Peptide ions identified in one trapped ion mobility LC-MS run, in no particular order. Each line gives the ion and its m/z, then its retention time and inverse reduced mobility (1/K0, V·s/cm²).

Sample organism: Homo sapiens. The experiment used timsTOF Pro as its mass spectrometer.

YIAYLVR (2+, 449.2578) RT 47.0 min; 1/K0 = 0.802
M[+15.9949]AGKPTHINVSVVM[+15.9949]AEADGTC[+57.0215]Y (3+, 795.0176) RT 50.3 min; 1/K0 = 0.913
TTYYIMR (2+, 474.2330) RT 39.4 min; 1/K0 = 0.832
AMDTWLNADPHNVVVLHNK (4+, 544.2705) RT 60.1 min; 1/K0 = 0.834
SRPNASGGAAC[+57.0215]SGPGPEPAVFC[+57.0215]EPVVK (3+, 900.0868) RT 52.0 min; 1/K0 = 0.978
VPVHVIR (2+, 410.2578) RT 22.8 min; 1/K0 = 0.794
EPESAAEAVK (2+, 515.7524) RT 20.9 min; 1/K0 = 0.847
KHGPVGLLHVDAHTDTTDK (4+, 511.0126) RT 27.9 min; 1/K0 = 0.831
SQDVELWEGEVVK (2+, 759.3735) RT 61.3 min; 1/K0 = 1.029
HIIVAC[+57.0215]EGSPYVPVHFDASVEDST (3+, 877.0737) RT 70.6 min; 1/K0 = 0.993
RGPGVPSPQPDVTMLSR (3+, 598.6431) RT 49.9 min; 1/K0 = 0.832
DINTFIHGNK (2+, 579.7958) RT 39.9 min; 1/K0 = 0.905
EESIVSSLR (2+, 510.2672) RT 41.7 min; 1/K0 = 0.863
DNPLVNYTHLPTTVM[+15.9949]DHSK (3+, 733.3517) RT 56.8 min; 1/K0 = 0.951
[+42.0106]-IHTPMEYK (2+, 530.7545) RT 23.7 min; 1/K0 = 0.875
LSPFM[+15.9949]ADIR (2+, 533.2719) RT 45.2 min; 1/K0 = 0.875
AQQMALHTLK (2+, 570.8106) RT 26.6 min; 1/K0 = 0.932
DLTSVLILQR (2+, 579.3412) RT 76.2 min; 1/K0 = 0.934
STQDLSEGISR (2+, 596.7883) RT 30.5 min; 1/K0 = 0.888
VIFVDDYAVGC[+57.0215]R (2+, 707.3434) RT 61.3 min; 1/K0 = 1.000
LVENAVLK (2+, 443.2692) RT 34.7 min; 1/K0 = 0.819
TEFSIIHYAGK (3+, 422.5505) RT 48.0 min; 1/K0 = 0.765
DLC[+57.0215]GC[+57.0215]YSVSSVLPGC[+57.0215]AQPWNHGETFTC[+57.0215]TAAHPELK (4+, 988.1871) RT 74.1 min; 1/K0 = 1.129
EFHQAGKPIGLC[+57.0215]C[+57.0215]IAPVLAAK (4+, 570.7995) RT 61.9 min; 1/K0 = 0.897
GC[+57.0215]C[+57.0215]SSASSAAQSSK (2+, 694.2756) RT 3.9 min; 1/K0 = 0.972
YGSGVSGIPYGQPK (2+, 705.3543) RT 42.7 min; 1/K0 = 0.984
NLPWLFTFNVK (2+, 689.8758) RT 98.2 min; 1/K0 = 0.988
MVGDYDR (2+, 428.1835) RT 21.1 min; 1/K0 = 0.795
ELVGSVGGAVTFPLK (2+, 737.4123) RT 73.4 min; 1/K0 = 1.019
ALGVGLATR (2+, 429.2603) RT 38.7 min; 1/K0 = 0.797
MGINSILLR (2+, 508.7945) RT 64.8 min; 1/K0 = 0.855
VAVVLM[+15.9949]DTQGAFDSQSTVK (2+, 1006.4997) RT 58.2 min; 1/K0 = 1.174
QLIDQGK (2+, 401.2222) RT 18.0 min; 1/K0 = 0.763
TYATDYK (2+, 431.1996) RT 18.5 min; 1/K0 = 0.781
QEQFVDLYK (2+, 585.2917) RT 50.2 min; 1/K0 = 0.923
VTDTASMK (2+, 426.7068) RT 10.9 min; 1/K0 = 0.765
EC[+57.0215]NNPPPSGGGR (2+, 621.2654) RT 3.9 min; 1/K0 = 0.877
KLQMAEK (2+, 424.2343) RT 1.7 min; 1/K0 = 0.782
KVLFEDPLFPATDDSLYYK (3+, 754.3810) RT 85.1 min; 1/K0 = 0.928
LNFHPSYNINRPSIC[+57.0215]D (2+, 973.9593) RT 55.3 min; 1/K0 = 1.155
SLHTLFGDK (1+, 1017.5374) RT 36.5 min; 1/K0 = 1.049
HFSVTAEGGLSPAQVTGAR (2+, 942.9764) RT 50.3 min; 1/K0 = 1.127